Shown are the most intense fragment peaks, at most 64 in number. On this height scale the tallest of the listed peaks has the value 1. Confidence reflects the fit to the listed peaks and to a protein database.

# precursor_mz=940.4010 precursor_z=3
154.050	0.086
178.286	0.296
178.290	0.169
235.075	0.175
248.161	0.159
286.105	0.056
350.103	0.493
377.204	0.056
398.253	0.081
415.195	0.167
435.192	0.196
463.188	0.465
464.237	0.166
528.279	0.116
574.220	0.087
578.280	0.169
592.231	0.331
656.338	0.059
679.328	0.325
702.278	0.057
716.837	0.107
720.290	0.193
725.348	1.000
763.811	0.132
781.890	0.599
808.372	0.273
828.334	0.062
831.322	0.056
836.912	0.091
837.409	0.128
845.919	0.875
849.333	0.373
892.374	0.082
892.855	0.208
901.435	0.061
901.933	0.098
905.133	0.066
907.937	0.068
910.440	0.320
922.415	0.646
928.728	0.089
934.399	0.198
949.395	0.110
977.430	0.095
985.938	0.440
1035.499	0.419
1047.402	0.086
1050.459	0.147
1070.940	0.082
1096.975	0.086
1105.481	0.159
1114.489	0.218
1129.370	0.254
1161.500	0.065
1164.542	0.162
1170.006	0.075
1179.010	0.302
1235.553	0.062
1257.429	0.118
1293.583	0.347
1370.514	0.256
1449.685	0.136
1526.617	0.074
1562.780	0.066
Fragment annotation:
725.348,y12++
845.919,y14++
922.415,y8
781.890,y13++
350.103,b3
463.188,b4
985.938,y16++
1035.499,y9
849.333,b7
1293.583,y11
592.231,b5
679.328,y6
910.440,y15++
1179.010,y19++
808.372,y7
1370.514,b11
1129.370,b9
1114.489,y18++
892.855,b14++
934.399,p-H2O+++
435.192,a4
720.290,b6
235.075,b2
578.280,y5
415.195,internal-REE
464.237,y4
1164.542,y10
1105.481,y18-H2O++
248.161,y2
1050.459,y17++
1449.685,y12
763.811,b12++
837.409,y14-NH3++
1257.429,b10
528.279,internal-LREE
949.395,b15++
716.837,y12-NH3++
901.933,y15-NH3++
977.430,y16-NH3++
836.912,y14-H2O++
574.220,b5-H2O
1070.940,b17++
398.253,internal-QLR
1170.006,y19-H2O++
1526.617,b12
1562.780,y13
1235.553,y20++
828.334,b13++
901.435,y15-H2O++
702.278,b6-H2O
831.322,b7-H2O
286.105,b3-CH4SO
377.204,y3
First choice: SM(ox)DLEQEC(triox)EQLREELNETNSETK (90%)
Formula: C109H179N31O52S2
Monoisotopic mass: 2818.1757 Da
Precursor mass error: +1.9 ppm
Intensity explained: 91%
Cleavages seen: 20 of 22
Protein match: DNA-directed RNA polymerase subunit beta' (rpoC, P0A8T8)
Location: 191-213
Measured neutral mass: 2818.181 Da

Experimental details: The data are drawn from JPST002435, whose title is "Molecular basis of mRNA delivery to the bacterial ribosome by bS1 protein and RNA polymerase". Species of origin: Escherichia coli. Conditions of this sample: fraction: peptide SEC fraction 8. Enzymatic digestion was performed using trypsin. Mass spectrometer: Orbitrap Fusion Lumos. Fragmentation method: HCD.